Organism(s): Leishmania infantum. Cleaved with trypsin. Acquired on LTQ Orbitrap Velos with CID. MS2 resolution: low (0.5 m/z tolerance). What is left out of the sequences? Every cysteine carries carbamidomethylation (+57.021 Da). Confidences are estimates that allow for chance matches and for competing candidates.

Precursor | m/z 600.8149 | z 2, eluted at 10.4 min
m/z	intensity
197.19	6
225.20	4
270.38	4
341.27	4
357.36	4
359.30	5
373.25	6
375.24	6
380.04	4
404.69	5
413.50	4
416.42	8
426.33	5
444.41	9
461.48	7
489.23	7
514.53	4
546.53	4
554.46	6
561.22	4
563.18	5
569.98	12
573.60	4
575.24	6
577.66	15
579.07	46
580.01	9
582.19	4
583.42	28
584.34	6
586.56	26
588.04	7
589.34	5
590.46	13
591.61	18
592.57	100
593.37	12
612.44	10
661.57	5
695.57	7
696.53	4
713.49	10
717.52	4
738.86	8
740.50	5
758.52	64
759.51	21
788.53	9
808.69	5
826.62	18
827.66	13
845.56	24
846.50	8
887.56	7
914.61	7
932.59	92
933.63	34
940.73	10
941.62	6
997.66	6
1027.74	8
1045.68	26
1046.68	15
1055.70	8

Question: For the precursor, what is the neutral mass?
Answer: (m/z − 1.00728) × 2 = 1199.615 Da.

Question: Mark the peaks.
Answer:
589.34	y6
717.52	y7
359.30	y7^2+
788.53	y8
887.56	y9
444.41	y9^2+
612.44	b6
740.50	b7
997.66	b10
591.61	parent-18^2+

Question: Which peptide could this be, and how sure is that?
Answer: ALEVAQQGAEGK
P(correct): 98%